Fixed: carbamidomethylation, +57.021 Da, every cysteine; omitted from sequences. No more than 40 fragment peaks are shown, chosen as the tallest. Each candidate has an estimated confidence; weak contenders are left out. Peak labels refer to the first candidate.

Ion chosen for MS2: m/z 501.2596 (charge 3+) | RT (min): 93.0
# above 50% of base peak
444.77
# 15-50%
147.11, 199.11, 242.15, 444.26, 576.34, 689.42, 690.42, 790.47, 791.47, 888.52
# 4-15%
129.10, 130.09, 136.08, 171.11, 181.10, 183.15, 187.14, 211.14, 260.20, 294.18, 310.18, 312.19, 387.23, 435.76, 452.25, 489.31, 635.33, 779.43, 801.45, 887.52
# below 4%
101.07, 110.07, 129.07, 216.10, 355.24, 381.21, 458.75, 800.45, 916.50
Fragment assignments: 147.11 = y1 +K, 310.18 = y2 +Y, 381.21 = y3 +A, 452.25 = y4 +A, 779.43 = y7 +DLV, 916.50 = y8 +H, 458.75 = y8++, 216.10 = b2 +TN, 129.10 = y1-H2O, 130.09 = y1-NH3, 635.33 = y11-NH3++, 101.07 = immonium Q, 110.07 = immonium H, 136.08 = immonium Y
Top candidate: TNQEIHDLVAAYK
Reliability: probable
Calculated mass: 1500.7573 Da
Mass error: -0.2 ppm
Intensity explained: 15%
Cleavages seen: 7 of 12
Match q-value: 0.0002
Neutral mass: 1500.757 Da
Residues whose order the peaks leave open: T1-N2, Q3-I5, D7-V9

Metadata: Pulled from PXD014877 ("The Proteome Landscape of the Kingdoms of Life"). Experimental condition: organism: Gallus gallus; fraction: high-pH fraction 7. Proteolysis: trypsin. These are HCD spectra acquired on Q Exactive.